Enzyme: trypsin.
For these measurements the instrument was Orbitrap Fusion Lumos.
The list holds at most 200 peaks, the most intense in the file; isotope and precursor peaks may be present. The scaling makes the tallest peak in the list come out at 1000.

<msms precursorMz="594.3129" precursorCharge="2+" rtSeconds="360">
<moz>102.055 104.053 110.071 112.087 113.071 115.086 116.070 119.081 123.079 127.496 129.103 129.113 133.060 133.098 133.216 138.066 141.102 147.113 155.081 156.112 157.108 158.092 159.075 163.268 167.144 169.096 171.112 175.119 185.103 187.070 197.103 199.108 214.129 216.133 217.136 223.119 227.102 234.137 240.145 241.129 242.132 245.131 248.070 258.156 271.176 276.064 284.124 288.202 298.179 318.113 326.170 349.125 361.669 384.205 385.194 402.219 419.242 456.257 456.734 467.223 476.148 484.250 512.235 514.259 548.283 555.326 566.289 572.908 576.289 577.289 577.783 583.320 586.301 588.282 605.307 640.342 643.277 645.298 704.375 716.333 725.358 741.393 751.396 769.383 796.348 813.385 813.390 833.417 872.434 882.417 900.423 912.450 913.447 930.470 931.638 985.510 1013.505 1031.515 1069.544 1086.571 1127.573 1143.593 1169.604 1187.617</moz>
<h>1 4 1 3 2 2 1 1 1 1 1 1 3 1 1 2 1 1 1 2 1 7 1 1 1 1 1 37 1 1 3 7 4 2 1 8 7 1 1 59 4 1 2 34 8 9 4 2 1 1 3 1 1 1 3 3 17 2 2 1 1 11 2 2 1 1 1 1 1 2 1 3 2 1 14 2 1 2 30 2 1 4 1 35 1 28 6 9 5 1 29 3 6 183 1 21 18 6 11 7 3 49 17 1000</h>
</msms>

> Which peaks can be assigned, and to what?
1187.617 precursor+
930.470 y8+
241.129 b2-NH3+
175.119 y1+
769.383 b7+
258.156 b2+
704.375 y6+
900.423 b8+
985.510 a9+
1013.505 b9+
419.242 y3+
605.307 y5+
1069.544 y9-NH3+
484.250 b4+
833.417 y7+
271.176 y2-NH3+
158.092 y1-NH3+
1086.571 y9+
913.447 y8-NH3+
872.434 a8+
242.132 b2-NH3+ M+1
104.053 Imm-M
741.393 a7+
326.170 internal PEV
112.087 Imm-R-NH3
402.219 y3-NH3+
583.320 b5+
385.194 b7++
640.342 b6+
512.235 internal PEVGE
456.734 y8-H2O++
456.257 a4+
288.202 y2+
566.289 b5-NH3+
467.223 b4-NH3+
555.326 a5+
548.283 y4+
157.108 y1-H2O+
643.277 internal PEVGEM
588.282 y5-NH3+
318.113 internal GEM
240.145 b2-H2O+
102.055 Imm-E
882.417 b8-H2O+
129.113 Imm-R

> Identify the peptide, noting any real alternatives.
TRPEVGEMLR
Assignment confidence: near certain, 99%

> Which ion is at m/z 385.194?
m/z 385.194 is labelled b7++, which refers to the first 7 residues (TRPEVGE), charge 2+.

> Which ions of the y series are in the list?
y1, y2, y3, y4, y5, y6, y7, y8 and y9.